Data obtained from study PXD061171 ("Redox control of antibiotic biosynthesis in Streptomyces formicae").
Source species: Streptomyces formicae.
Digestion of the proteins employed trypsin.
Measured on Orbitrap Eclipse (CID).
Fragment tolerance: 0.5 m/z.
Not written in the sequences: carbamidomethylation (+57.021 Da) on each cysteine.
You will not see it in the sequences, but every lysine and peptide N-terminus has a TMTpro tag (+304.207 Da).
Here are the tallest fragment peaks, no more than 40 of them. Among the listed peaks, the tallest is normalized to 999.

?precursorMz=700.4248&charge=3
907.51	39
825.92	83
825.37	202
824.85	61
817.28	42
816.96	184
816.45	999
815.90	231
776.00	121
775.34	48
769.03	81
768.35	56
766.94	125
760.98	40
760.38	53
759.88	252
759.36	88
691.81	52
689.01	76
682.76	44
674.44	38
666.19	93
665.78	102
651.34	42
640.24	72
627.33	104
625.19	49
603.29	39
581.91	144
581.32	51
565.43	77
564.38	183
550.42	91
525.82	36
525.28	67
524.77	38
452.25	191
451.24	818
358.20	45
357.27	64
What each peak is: {"451.24": "y1 +K", "550.42": "y2 +V", "651.34": "y3 +T", "524.77": "b7^2", "581.32": "b8^2 +I", "825.37": "b13^2", "816.45": "b13-H2O^2", "452.25": "y1 13C"}
Matches:
1) AIAVELFISEATVK (0.60)